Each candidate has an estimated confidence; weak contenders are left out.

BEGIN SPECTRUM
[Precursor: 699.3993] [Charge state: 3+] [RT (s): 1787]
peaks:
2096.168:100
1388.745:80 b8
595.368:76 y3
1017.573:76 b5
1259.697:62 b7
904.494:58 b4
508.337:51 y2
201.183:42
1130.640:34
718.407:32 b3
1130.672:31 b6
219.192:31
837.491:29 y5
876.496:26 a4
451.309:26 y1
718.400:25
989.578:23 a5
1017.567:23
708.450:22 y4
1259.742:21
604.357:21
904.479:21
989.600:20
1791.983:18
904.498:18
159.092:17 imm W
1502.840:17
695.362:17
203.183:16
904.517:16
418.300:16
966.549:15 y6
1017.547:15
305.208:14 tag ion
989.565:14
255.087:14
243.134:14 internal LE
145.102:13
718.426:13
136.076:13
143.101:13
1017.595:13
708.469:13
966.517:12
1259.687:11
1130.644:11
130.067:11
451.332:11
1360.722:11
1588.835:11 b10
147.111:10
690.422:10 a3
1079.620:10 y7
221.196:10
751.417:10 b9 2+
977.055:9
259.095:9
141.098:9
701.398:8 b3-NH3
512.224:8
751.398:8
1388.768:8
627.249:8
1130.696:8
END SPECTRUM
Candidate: [iTRAQ8plex]-RQEWLLEELSGK[iTRAQ8plex], very strong, 99%
Molecular formula: C80[13C]14H154N24[15N]2O27
Error: -6.0 ppm
Bonds covered: 9 of 11
Neutral mass: 2095.176 Da
Order not shown by the fragments: R1-E3

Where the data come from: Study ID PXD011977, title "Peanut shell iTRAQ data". The material is from Arachis hypogaea. Sample details: run type: fraction series; material: shell; extract: high-pH reversed-phase peptide fraction; itraq channels: mixed treatment conditions. Digestion protease: trypsin. Which instrument? TripleTOF 5600.